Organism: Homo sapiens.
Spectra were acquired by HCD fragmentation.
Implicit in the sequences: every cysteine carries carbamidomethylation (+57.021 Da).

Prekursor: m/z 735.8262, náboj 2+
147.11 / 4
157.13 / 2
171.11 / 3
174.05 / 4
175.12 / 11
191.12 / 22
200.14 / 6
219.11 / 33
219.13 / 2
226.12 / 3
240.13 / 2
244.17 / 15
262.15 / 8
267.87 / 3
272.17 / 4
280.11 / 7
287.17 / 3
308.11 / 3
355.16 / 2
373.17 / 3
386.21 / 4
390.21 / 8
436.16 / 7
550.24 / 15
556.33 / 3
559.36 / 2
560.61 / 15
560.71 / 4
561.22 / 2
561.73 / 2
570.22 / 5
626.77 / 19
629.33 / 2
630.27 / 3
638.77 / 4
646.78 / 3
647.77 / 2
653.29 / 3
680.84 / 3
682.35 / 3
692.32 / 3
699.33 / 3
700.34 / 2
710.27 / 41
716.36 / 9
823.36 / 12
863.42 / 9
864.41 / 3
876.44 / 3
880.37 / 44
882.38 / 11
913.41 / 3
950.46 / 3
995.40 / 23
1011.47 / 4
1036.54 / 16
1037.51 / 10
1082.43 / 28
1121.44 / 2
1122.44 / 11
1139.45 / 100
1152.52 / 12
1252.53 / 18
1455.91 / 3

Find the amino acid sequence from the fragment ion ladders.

For the precursor at m/z 735.8262 in charge state 2+, the neutral mass is 1469.638 Da.

Start at 19.018 (water plus a proton) and follow the y series from the C-terminus:
y1 175.12: +156.10 = R
y2 262.15: +87.03 = S
y3 390.21: +128.06 = Q
y4 550.24: +160.03 = C(+57.02)
y5 710.27: +160.03 = C(+57.02)
y6 823.36: +113.09 = L/I
y7 880.37: +57.01 = G
y8 995.40: +115.03 = D
y9 1082.43: +87.03 = S
y10 1139.45: +57.02 = G
y11 1252.53: +113.08 = L/I
Taking the last y ion from MH+ leaves 218.12 = possibly A + F (order not shown)

What the steps support is [218.12]LGSDGLCCQSR; they leave the rest open. Leu and Ile weigh the same, so both are written L.

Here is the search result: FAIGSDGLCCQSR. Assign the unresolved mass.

218.12 Da is FA, whose residues add up to 218.106.
Total: 1469.639 Da calculated, 1469.638 Da from the precursor.

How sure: 0.99
Fragment assignments:
* 175.12 = y1
* 262.15 = y2
* 390.21 = y3
* 550.24 = y4
* 710.27 = y5
* 823.36 = y6
* 880.37 = y7
* 995.40 = y8
* 1082.43 = y9
* 1139.45 = y10
* 570.22 = y10++
* 1252.53 = y11
* 626.77 = y11++
* 219.11 = b2
* 1121.44 = y10-H2O
* 1122.44 = y10-NH3
* 561.22 = y10-H2O++
* 653.29 = y12-H2O++
* 191.12 = a2
* 171.11 = internal IG
* 561.73 = y10-H2O++ isotope